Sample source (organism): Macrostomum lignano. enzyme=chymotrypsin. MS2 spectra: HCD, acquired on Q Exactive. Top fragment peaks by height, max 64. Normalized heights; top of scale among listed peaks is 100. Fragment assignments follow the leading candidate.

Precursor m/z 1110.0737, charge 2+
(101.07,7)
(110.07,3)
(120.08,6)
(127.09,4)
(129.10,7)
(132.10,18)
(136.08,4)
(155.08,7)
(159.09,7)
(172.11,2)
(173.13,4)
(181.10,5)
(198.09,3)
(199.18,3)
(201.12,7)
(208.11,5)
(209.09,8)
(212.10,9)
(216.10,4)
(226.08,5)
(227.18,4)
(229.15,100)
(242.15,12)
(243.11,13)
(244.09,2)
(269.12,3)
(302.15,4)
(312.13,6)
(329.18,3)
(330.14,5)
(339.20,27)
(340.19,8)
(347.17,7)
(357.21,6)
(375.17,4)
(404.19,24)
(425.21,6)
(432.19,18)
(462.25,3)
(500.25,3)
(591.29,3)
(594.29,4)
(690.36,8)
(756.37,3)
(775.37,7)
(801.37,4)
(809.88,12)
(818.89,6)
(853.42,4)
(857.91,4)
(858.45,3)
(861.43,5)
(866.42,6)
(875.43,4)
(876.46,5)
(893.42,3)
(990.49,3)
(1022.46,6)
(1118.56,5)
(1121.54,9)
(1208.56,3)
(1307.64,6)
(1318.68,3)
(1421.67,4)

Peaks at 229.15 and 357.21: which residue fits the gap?
The gap equals 128.06 and corresponds to glutamine (Q), which has a residue mass of 128.06.

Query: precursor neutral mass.
Multiplying (m/z − 1.00728) by 2 gives a neutral mass of 2218.133 Da.

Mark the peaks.
y1 +L 132.10, y2 +P 229.15, y3 +Q 357.21, b2 +GP 155.08, b3 +G 212.10, b4 +G 269.12, b5 +Y 432.19, b9 756.37, b10 +H 893.42, b11 +E 1022.46, b12 +V 1121.54, b13 +S 1208.56, b14 +V 1307.64, b15 +N 1421.67, b16++ +Q 775.37, b17++ +S 818.89, b18++ +L 875.43, y3-H2O 339.20, y3-NH3 340.19, b17-H2O++ 809.88, b18-H2O++ 866.42, a2 127.09, a5 404.19, int SL-CO 173.13, int QS-H2O 198.09, int LL-CO 199.18, int SL 201.12, int QS 216.10, int LL 227.18, int LQ 242.15, int NQ 243.11, int NQS-H2O 312.13, int QSL 329.18, int NQS 330.14, int PGGY 375.17, int PGGIH 462.25, int PGGIHE 591.29, imm(Q) 101.07, imm(H) 110.07, imm(Y) 136.08

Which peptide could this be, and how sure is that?
GPGGYPGGIHEVSVNQSLLQPL - 0.99

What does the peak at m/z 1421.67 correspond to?
The ion observed at m/z 1421.67 is b15. It represents the first 15 residues (GPGGYPGGIHEVSVN), charge 1+.

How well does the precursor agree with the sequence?
The computed m/z is 1110.0764; the error is therefore -2.4 ppm.